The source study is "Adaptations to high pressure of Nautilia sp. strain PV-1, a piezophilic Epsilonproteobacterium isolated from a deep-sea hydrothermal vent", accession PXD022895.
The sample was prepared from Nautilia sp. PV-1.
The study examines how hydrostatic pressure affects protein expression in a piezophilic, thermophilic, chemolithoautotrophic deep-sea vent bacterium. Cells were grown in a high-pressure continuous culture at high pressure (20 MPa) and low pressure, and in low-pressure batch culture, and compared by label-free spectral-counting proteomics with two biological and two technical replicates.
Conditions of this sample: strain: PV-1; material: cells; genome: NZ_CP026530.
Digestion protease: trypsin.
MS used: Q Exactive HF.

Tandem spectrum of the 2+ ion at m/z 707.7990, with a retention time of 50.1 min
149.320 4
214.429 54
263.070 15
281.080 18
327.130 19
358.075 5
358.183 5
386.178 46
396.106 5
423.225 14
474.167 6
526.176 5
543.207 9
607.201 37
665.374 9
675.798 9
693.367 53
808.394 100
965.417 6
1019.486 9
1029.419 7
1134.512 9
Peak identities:
y2-H2O	263.070
y2	281.080
int DPN	327.130
a3	358.183
b3	386.178
y3	396.106
int PPLD	423.225
int PNDM[+15.9949]	474.167
y5-CH4SO	543.207
y5	607.201
a6	665.374
precursor-CH4SO²⁺	675.798
b6	693.367
b7	808.394
y9-CH4SO	965.417
b9	1019.486
y9	1029.419
b10	1134.512
Peptide candidates:
#1 DNRPPLDPNDM[+15.9949]D, good, 90%
Modified residues: oxidation on M11
Elemental formula: C56H87N17O24S
Share of listed intensity explained: 85%
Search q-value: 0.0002
Protein: glutamate synthase (NADPH) (NAMH_1569, B9L6G9)
Residues: 1447-1458
Precursor neutral mass: 1413.583 Da
Residues the ladder does not order: D1-R3, P4-L6, P8-N9, M11-D12